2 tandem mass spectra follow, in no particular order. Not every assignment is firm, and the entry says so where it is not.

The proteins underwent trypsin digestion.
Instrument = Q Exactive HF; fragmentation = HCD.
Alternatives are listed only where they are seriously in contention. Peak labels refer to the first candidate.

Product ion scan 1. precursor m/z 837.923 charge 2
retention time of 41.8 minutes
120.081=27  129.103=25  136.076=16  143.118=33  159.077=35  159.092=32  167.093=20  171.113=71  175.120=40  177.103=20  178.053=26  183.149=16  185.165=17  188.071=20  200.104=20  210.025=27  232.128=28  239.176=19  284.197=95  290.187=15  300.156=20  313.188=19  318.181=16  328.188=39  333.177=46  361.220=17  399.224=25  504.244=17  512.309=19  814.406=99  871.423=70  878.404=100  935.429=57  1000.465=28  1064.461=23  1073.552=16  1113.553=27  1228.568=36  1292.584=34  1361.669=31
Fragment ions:
175.12 → y1 +R
361.22 → y3 +SV
878.40 → y8
1064.46 → y9 +E(+57.02)
1292.58 → y11 +DL
171.11 → b2 +AV
284.20 → b3 +L
814.41 → y8-CH4SO
1000.47 → y9-CH4SO
1113.55 → y10-CH4SO
143.12 → a2
328.19 → int(LVD)
Proposed peptide: AVLVDLE(+57.02)PGTM(+15.99)DSVR, 0.40; else AVLVDLEPGTM(+15.99)D(+57.02)SVR, 0.30; else another sequence or form, 0.30
Same sequence; the site is what is uncertain.

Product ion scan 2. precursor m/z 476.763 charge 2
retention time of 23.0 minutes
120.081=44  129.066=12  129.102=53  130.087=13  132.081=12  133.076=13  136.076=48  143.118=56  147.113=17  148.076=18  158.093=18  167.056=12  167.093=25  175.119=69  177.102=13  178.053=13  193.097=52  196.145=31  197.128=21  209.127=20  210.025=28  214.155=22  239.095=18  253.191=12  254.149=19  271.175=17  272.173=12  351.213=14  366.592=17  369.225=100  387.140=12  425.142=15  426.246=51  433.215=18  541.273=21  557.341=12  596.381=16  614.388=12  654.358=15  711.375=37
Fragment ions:
175.12 → y1 +R
272.17 → y2 +P
369.23 → y3 +P
541.27 → y4 +D(+57.02)
654.36 → y5 +I
711.38 → y6 +G
158.09 → y1-NH3
351.21 → y3-H2O
214.16 → a2
271.18 → a3
Proposed peptide: QIGID(+57.02)PPR, 0.75; else another sequence or form, 0.25